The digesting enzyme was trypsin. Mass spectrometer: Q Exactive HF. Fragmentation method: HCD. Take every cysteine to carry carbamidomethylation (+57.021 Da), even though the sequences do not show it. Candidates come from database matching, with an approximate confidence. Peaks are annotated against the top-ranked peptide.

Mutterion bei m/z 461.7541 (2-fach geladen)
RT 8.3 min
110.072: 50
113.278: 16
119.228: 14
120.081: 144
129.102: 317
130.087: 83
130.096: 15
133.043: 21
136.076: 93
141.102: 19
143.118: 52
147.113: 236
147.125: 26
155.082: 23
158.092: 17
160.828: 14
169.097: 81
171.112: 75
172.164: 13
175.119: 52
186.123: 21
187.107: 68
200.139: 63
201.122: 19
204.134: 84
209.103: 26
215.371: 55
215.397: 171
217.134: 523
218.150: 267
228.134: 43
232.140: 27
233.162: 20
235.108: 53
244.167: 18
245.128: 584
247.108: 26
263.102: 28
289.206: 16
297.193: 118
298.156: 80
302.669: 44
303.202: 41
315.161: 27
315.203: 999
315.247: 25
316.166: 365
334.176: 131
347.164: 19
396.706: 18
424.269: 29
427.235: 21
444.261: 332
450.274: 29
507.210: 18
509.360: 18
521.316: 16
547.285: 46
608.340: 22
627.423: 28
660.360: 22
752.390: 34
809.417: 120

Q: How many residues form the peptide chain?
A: Peptide length = 10 residues.

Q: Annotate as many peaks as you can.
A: 147.113 y1 +K, 204.134 y2 +G, 303.202 y3 +V, 450.274 y4 +F, 521.316 y5 +A, 608.340 y6 +S, 752.390 y8 +GS, 809.417 y9 +G, 171.112 b2 +LG, 228.134 b3 +G, 315.161 b4 +S, 129.102 y1-H2O, 130.087 y1-NH3, 186.123 y2-H2O, 187.107 y2-NH3, 143.118 a2, 200.139 a3, 120.081 Imm-F

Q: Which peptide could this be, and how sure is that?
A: LGGSSAFVGK - 99%

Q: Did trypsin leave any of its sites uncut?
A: Zero missed sites.

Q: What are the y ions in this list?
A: y1, y2, y3, y4, y5, y6, y8 and y9.

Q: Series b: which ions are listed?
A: b2, b3 and b4.

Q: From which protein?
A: fructokinase (LOC100836360, I1I0G2), residues 64 to 73.